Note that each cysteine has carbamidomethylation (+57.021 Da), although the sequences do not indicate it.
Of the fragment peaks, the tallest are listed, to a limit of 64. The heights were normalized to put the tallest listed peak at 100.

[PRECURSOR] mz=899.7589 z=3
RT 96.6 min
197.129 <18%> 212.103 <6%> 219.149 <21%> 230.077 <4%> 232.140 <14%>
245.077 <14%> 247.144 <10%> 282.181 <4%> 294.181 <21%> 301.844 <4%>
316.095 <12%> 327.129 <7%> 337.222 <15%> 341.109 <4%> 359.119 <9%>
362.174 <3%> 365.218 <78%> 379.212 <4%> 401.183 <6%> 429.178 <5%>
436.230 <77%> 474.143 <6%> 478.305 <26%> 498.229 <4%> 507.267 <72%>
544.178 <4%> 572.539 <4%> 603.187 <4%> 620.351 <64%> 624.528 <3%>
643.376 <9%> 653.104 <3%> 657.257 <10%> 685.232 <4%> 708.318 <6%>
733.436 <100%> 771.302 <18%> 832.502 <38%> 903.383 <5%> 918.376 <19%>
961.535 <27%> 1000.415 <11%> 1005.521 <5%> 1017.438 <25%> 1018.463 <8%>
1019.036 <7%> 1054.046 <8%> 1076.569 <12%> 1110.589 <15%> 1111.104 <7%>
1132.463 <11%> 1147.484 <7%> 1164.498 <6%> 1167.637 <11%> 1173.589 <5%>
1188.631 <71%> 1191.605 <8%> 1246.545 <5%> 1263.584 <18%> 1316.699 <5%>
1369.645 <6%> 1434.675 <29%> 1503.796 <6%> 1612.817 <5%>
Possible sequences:
1) FVPNDGCLNFVDENDEVLLAGFGR | firm, 99%
Molecular formula: C119H177N31O39S
Error: +0.3 ppm
Explained intensity: 59%
Bonds covered: 13 of 23
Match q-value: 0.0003
From protein: 40S ribosomal protein S23 (SMACR_02312, A0A8S8ZYY4)
Species: Sordaria macrospora
Neutral mass: 2696.255 Da
Residues the ladder does not order: F1-V2, P3-N9, D12-N14, G23-R24
Annotated peaks:
197.129 <18%> [internal-VP] 212.103 <6%> [internal-PN] 219.149 <21%> [a2] 230.077 <4%> [internal-ND] 232.140 <14%> [y2]
245.077 <14%> [internal-DE] 247.144 <10%> [b2] 282.181 <4%> [none] 294.181 <21%> [none] 301.844 <4%> [none]
316.095 <12%> [none] 327.129 <7%> [internal-PND] 337.222 <15%> [none] 341.109 <4%> [internal-DEN-H2O] 359.119 <9%> [internal-DEN]
362.174 <3%> [none] 365.218 <78%> [none] 379.212 <4%> [y3] 401.183 <6%> [none] 429.178 <5%> [none]
436.230 <77%> [y4] 474.143 <6%> [internal-DEND] 478.305 <26%> [none] 498.229 <4%> [none] 507.267 <72%> [y5]
544.178 <4%> [internal-PNDGC] 572.539 <4%> [none] 603.187 <4%> [none] 620.351 <64%> [y6] 624.528 <3%> [none]
643.376 <9%> [none] 653.104 <3%> [none] 657.257 <10%> [none] 685.232 <4%> [none] 708.318 <6%> [none]
733.436 <100%> [y7] 771.302 <18%> [none] 832.502 <38%> [y8] 903.383 <5%> [none] 918.376 <19%> [none]
961.535 <27%> [y9] 1000.415 <11%> [b9-NH3] 1005.521 <5%> [none] 1017.438 <25%> [b9] 1018.463 <8%> [none]
1019.036 <7%> [none] 1054.046 <8%> [none] 1076.569 <12%> [y10] 1110.589 <15%> [none] 1111.104 <7%> [none]
1132.463 <11%> [none] 1147.484 <7%> [b10-NH3] 1164.498 <6%> [b10] 1167.637 <11%> [none] 1173.589 <5%> [y11-NH3]
1188.631 <71%> [none] 1191.605 <8%> [none] 1246.545 <5%> [b11-NH3] 1263.584 <18%> [b11] 1316.699 <5%> [none]
1369.645 <6%> [none] 1434.675 <29%> [y13] 1503.796 <6%> [none] 1612.817 <5%> [none]

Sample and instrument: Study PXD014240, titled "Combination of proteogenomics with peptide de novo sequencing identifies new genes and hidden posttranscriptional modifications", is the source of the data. The biological material was derived from Sordaria macrospora. Recorded for this sample: strain: R19027 (wild type); genotype: wild type; genome: PRJNA391581; material: mycelium; time: 7 days; medium: BMM liquid medium; method: trypsin digestion, pH 8. For digestion, trypsin was used.